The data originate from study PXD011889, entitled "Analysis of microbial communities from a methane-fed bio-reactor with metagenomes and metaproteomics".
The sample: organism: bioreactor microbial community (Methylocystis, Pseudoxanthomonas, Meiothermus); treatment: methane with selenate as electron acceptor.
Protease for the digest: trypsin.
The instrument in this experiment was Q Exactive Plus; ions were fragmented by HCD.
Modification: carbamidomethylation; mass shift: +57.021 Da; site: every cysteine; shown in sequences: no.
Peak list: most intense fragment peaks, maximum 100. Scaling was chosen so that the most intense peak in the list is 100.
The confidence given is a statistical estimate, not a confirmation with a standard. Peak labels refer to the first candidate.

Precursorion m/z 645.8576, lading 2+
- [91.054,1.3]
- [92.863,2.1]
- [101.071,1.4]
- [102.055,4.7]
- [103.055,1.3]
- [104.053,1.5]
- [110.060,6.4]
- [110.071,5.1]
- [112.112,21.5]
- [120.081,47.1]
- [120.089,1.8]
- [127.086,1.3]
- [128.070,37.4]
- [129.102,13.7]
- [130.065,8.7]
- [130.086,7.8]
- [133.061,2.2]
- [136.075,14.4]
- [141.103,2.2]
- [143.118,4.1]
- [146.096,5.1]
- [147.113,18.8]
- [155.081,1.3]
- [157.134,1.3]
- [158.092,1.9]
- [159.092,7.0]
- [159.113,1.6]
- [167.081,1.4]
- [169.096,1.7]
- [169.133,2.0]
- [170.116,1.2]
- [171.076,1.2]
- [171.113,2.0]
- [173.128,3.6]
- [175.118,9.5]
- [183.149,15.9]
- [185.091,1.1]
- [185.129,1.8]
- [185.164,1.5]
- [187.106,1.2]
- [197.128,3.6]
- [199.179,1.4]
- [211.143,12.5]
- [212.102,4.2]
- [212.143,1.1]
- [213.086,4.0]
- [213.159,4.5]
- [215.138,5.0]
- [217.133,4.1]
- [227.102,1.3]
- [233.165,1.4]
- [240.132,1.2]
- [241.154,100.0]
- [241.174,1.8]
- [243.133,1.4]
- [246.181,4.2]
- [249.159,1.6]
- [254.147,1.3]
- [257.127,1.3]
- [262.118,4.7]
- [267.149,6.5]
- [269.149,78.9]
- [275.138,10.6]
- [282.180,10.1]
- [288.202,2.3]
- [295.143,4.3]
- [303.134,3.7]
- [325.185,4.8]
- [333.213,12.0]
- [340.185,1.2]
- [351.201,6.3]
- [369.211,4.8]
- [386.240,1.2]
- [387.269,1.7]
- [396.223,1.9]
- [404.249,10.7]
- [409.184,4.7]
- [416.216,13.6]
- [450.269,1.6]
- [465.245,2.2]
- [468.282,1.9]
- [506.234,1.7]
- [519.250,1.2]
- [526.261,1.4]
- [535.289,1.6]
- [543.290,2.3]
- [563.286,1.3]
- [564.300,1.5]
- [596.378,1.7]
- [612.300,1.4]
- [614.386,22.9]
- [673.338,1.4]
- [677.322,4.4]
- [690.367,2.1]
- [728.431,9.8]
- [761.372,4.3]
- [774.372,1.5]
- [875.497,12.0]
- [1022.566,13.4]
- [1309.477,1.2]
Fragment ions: 102.055 immonium E | 112.112 a1 | 120.081 immonium F | 129.102 y1-H2O | 130.086 y1-NH3 | 147.113 y1 | 157.134 internal-IA-CO | 159.113 internal-SV-CO | 169.096 internal-SV-H2O | 183.149 internal-PI-CO | 185.129 internal-IA | 187.106 internal-SV | 211.143 internal-PI | 212.102 internal-NP | 241.154 a2 | 246.181 y2 | 262.118 internal-FN | 267.149 internal-FF-CO | 269.149 b2 | 282.180 internal-PIA | 295.143 internal-FF | 325.185 internal-NPI | 333.213 y3 | 369.211 internal-PIAS | 386.240 y4-H2O | 396.223 internal-NPIA | 404.249 y4 | 409.184 internal-FFN | 416.216 b3 | 468.282 internal-PIASV | 535.289 a4 | 563.286 b4 | 596.378 y6-H2O | 614.386 y6 | 677.322 b5 | 728.431 y7 | 875.497 y8 | 1022.566 y9
Top hit: (+26.02)-LEFFNPIASVK, very likely
Mass error: -1.0 ppm
Observed mass: 1289.701 Da